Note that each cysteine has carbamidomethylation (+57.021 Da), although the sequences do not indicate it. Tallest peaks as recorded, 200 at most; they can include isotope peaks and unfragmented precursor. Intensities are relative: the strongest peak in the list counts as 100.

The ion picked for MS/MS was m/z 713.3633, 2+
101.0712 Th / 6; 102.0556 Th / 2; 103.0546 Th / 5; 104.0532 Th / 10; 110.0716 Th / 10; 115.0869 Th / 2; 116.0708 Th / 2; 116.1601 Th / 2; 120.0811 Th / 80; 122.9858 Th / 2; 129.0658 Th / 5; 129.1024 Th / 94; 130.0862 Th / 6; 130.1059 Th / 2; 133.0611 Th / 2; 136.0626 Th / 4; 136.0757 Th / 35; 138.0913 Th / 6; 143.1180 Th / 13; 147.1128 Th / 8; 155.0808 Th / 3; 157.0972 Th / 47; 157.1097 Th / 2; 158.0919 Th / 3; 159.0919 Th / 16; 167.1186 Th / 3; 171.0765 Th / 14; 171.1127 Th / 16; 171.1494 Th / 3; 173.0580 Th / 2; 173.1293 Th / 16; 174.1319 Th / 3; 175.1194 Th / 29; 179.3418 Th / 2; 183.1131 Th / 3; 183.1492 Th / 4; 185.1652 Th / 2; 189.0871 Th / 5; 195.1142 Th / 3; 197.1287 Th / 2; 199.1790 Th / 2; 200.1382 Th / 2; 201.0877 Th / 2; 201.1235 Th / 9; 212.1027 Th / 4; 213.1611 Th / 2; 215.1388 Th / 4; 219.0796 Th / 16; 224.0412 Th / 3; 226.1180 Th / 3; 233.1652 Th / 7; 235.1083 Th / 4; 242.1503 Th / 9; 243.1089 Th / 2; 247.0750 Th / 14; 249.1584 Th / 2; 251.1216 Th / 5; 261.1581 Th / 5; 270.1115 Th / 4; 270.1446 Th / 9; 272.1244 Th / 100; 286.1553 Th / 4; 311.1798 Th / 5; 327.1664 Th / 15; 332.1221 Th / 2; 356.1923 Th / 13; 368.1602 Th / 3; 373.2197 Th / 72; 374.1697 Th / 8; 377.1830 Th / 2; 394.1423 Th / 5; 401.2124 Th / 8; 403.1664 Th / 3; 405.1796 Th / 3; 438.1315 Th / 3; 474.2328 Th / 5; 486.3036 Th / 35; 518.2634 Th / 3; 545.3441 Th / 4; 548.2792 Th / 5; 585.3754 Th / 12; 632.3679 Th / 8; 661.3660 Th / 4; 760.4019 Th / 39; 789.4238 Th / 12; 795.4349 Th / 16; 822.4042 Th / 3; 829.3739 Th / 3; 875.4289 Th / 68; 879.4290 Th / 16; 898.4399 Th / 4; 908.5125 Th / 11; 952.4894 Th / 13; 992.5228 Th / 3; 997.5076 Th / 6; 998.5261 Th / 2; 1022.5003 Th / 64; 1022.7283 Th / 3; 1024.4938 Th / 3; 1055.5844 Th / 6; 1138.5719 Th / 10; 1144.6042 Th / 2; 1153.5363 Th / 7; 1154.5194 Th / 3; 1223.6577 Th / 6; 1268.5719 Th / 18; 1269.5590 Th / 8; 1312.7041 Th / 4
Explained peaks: 175.1194: y(1), 401.2124: y(3), 548.2792: y(4), 661.3660: y(5), 789.4238: y(6), 952.4894: y(7), 1138.5719: y(8), 189.0871: b(2), 474.2328: b(4), 157.1097: y(1)-18, 158.0919: y(1)-17, 286.1553: y(2)-18, 171.0765: b(2)-18, 270.1446: b(3)-18, 374.1697: internal-FPE, 101.0712: Q immonium, 102.0556: E immonium, 120.0811: F immonium, 136.0757: Y immonium, 159.0919: W immonium
Proposed peptides:
1. STVWYQIFPER | 95%
Precursor error: +2.2 ppm; Intensity explained: 22%; Bond coverage: 8 of 10; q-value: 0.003; Precursor neutral mass: 1424.712 Da; Order not fixed by the main ion series: S1-T2, P9-E10

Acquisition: The sample originates from Bacillus subtilis subsp. subtilis str. 168. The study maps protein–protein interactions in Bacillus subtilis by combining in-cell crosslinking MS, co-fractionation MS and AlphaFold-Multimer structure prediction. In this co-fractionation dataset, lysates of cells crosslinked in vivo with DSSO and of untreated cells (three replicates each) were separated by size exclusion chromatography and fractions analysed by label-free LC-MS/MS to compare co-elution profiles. Recorded for this sample: strain: 168. Protease used: trypsin. Mass spectrometer used: Q Exactive.